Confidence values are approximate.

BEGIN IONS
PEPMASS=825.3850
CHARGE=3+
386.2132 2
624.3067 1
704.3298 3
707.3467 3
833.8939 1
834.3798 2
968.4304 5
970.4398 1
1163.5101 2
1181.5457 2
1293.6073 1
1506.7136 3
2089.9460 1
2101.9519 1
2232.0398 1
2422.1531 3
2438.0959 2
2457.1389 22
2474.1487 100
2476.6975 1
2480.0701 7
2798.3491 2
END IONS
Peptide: ENKDDLNHVDLNVC[Carbamidomethyl]TSFSGPGR
Assignment confidence: 90%
Mods: carbamidomethylation on C14 | Theoretical neutral mass: 2473.1292 Da | Error: +1.6 ppm | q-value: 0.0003 | Stretches of unproven order: E1-L11, S16-S18, G19-R22
Interpreted peaks:
| m/z | ion |
|---|---|
| 386.2132 | y4+ |
| 704.3298 | b12++ |
| 707.3467 | y7+ |
| 833.8939 | b14++ |
| 968.4304 | y9+ |
| 1163.5101 | b10-NH3+ |
| 1181.5457 | y11+ |
| 1293.6073 | b11+ |
| 1506.7136 | b13+ |
| 2474.1487 | precursor+ |

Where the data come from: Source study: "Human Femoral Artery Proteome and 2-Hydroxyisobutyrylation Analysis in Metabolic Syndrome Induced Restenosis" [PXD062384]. The material is from Homo sapiens. The protease used was trypsin. Spectrometer: timsTOF Pro. Fragments with a clear isotope pattern were recalculated as singly charged ions.